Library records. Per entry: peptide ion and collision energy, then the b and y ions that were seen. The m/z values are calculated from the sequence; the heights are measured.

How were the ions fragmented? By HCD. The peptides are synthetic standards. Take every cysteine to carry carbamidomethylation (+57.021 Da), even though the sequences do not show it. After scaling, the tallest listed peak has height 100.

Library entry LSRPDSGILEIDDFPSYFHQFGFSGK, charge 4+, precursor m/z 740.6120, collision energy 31
147.113 5 y(1)
201.123 5 b(2)
204.134 7 y(2)
291.166 15 y(3)
357.224 5 b(3)
413.725 10 b(8)^2
438.235 3 y(4)
470.267 11 b(9)^2
495.256 7 y(5)
534.788 13 b(10)^2
569.304 6 b(5)
609.291 4 y(10)^2
642.325 11 y(6)
652.807 5 y(11)^2
701.333 96 y(12)^2
713.358 43 b(7)
770.383 13 y(7)
774.867 28 y(13)^2
826.442 100 b(8)
828.417 5 b(15)^2
832.381 19 y(14)^2
889.894 37 y(15)^2
907.442 20 y(8)
939.526 32 b(9)
946.436 23 y(16)^2
1010.957 8 y(17)^2
1054.510 12 y(9)
1067.500 3 y(18)^2
1068.568 47 b(10)
1217.574 5 y(10)
1304.606 10 y(11)
1401.659 31 y(12)
1411.706 4 b(13)

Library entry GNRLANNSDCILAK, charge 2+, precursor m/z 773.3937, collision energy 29
147.113 75 y(1)
218.150 100 y(2)
328.173 10 b(3)
331.234 60 y(3)
471.723 9 b(9)^2
512.294 14 b(5)
551.738 40 b(10)^2
604.349 34 y(5)
664.822 10 b(12)^2
942.439 81 b(9)
1102.469 49 b(10)
1215.553 61 b(11)
1328.638 53 b(12)
1399.675 44 b(13)

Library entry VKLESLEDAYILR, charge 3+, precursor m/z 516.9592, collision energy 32
175.119 21 y(1)
201.147 2 y(3)^2
228.171 9 b(2)
279.168 1 b(5)^2
282.679 9 y(4)^2
288.203 42 y(2)
318.197 1 y(5)^2
335.710 1 b(6)^2
341.255 3 b(3)
400.232 3 b(7)^2
401.287 84 y(3)
457.745 4 b(8)^2
470.297 7 b(4)
493.264 1 b(9)^2
557.329 13 b(5)
564.350 100 y(4)
635.388 41 y(5)
670.413 16 b(6)
725.401 3 y(12)^2
750.414 60 y(6)
799.456 5 b(7)
879.457 18 y(7)
914.483 19 b(8)
985.520 8 b(9)
992.541 1 y(8)
1079.573 2 y(9)
1148.583 2 b(10)
1208.616 1 y(10)

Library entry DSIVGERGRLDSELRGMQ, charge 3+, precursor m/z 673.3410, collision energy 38
147.076 100 y(1)
203.066 28 b(2)
246.123 4 y(4)^2
278.117 7 y(2)
316.150 14 b(3)
485.757 9 b(9)^2
491.239 4 y(4)
542.299 25 b(10)^2
599.812 52 b(11)^2
604.324 21 y(5)
631.320 18 y(11)^2
643.328 6 b(12)^2
707.850 16 b(13)^2
733.366 5 y(6)
764.392 9 b(14)^2
802.402 10 y(14)^2
820.398 53 y(7)
935.425 9 y(8)
1048.509 7 y(9)

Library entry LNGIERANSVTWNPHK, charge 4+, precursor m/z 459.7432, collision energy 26
147.113 58 y(1)
228.134 27 b(2)
341.177 8 y(5)^2
381.224 27 y(3)
391.701 25 y(6)^2
441.235 8 y(7)^2
517.939 11 y(13)^3
536.946 36 y(14)^3
574.961 24 y(15)^3
681.347 47 y(5)
719.863 35 y(12)^2
728.371 14 b(13)^2
782.394 100 y(6)
804.916 13 y(14)^2

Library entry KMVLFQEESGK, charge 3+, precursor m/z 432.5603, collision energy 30
147.113 15 y(1)
204.134 26 y(2)
260.143 5 b(2)
291.166 52 y(3)
359.211 29 b(3)
420.209 25 y(4)
472.295 100 b(4)
549.251 63 y(5)
619.364 33 b(5)
677.310 21 y(6)
747.422 3 b(6)
824.378 5 y(7)

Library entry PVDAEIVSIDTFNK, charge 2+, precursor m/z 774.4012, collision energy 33
147.113 23 y(1)
197.128 50 b(2)
261.156 32 y(2)
312.155 100 b(3)
383.193 40 b(4)
408.224 18 y(3)
509.272 36 y(4)
512.235 79 b(5)
583.309 5 y(10)^2
624.299 32 y(5)
625.319 37 b(6)
724.388 9 b(7)
737.383 15 y(6)
811.420 6 b(8)
824.415 69 y(7)
923.483 40 y(8)
924.504 24 b(9)
1036.567 27 y(9)
1039.531 4 b(10)
1165.610 14 y(10)
1236.647 9 y(11)
1351.674 26 y(12)
1450.742 5 y(13)

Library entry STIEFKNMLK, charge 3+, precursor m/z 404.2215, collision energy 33
147.113 100 y(1)
189.087 37 b(2)
260.197 35 y(2)
390.725 16 y(6)^2
391.237 15 y(3)
505.280 49 y(4)
511.789 14 y(8)^2
633.375 33 y(5)
780.444 49 y(6)
909.486 61 y(7)

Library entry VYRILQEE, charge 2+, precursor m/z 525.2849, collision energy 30
148.060 62 y(1)
263.139 6 b(2)
266.666 1 b(4)^2
277.103 13 y(2)
323.208 3 b(5)^2
387.237 13 b(6)^2
405.162 8 y(3)
419.240 27 b(3)
451.758 5 b(7)^2
518.246 1 y(4)
532.324 18 b(4)
631.330 1 y(5)
645.408 72 b(5)
773.467 100 b(6)
787.431 28 y(6)
902.509 42 b(7)
950.494 17 y(7)

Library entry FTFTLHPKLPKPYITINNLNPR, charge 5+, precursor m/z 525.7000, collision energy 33
136.589 3 y(2)^2
175.119 29 y(1)
249.123 30 b(2)
250.153 3 y(4)^2
272.172 73 y(2)
386.215 100 y(3)
396.192 3 b(3)
497.239 3 b(4)
499.299 20 y(4)
613.342 15 y(5)
704.411 3 b(12)^2
727.385 6 y(6)
747.382 10 b(6)
842.485 4 b(14)^2
893.009 10 b(15)^2
939.552 4 y(16)^2
949.551 7 b(16)^2
1006.572 8 b(17)^2

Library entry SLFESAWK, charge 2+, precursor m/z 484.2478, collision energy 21
147.113 3 y(1)
201.123 48 b(2)
333.192 2 y(2)
348.192 5 b(3)
384.190 19 y(6)^2
404.229 1 y(3)
440.732 3 y(7)^2
477.234 2 b(4)
491.261 9 y(4)
620.304 17 y(5)
635.304 1 b(6)
767.372 100 y(6)